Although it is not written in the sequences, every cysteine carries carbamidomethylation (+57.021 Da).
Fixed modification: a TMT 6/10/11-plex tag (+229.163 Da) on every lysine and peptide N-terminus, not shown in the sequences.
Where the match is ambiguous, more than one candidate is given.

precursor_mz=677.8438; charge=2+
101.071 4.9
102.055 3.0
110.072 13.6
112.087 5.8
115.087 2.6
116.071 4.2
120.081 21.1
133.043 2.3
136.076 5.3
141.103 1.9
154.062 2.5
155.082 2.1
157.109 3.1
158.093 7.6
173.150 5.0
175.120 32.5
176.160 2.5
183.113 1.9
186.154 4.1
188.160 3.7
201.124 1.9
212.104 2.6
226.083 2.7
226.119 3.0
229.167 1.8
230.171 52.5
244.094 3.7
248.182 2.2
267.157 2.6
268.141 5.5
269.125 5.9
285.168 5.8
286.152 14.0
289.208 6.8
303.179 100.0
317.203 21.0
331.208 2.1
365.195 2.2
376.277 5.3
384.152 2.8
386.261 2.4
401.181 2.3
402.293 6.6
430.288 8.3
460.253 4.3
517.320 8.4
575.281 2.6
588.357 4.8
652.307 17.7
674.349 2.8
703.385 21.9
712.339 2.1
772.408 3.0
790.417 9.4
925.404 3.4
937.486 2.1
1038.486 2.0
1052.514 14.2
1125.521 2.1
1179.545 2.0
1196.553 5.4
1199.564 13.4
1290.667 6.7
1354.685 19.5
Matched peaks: 175.120 = y1 +R; 303.179 = y2 +Q; 652.307 = y5 +SFD; 925.404 = y8 +SAD; 1038.486 = y9 +I; 317.203 = b1 +S; 430.288 = b2 +I; 517.320 = b3 +S; 588.357 = b4 +A; 703.385 = b5 +D; 790.417 = b6 +S; 937.486 = b7 +F; 1052.514 = b8 +D; 157.109 = y1-18; 158.093 = y1-17; 285.168 = y2-18; 286.152 = y2-17; 401.181 = y3-17; 772.408 = b6-18; 289.208 = a1; 402.293 = a2; 1354.685 = p; 183.113 = int IS-18; 201.124 = int IS; 244.094 = int DQ; 101.071 = imm. Q; 112.087 = imm. R-17; 120.081 = imm. F; 230.171 = cleaved tag
Top candidate: SISADSFDQR - 99%
Modified residues: only the fixed ones
Theoretical neutral mass: 1353.6727 Da
Explained intensity: 75%
Bond coverage: 9 of 9
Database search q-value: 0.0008
Measured neutral mass: 1353.673 Da
Stretches of unproven order: none

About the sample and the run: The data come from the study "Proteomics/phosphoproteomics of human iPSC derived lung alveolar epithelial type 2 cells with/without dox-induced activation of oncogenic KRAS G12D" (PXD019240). Species of origin: Homo sapiens. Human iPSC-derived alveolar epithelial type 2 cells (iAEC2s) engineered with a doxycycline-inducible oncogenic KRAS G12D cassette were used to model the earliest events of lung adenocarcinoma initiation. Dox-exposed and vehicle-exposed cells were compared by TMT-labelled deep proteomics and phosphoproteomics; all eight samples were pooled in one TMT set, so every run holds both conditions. Cleaved with trypsin. Spectra were acquired on Q Exactive HF-X. Note that fragments of known charge are reported as if singly charged.